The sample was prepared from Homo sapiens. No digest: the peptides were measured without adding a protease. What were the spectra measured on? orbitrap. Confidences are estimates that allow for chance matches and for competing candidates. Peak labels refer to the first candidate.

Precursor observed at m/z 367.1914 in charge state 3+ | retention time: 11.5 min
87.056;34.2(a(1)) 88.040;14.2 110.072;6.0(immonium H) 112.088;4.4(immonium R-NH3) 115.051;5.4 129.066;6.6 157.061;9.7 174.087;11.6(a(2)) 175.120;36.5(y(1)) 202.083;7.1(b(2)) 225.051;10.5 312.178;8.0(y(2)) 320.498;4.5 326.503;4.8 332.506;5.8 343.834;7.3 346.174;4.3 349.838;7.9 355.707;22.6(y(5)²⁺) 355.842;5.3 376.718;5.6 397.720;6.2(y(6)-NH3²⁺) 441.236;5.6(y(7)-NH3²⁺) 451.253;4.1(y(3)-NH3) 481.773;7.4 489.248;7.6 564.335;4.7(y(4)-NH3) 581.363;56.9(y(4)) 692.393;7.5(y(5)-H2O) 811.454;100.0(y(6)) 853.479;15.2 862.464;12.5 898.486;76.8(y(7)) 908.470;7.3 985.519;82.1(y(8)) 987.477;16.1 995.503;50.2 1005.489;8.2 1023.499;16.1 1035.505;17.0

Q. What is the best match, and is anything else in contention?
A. NSSTEIRHR [0.99]

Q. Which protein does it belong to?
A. LIM domain and actin-binding protein 1 (LIMA1, Q9UHB6), residues 92 to 100.

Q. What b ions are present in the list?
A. b2.

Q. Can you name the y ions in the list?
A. y1, y2, y4, y5, y6, y7 and y8.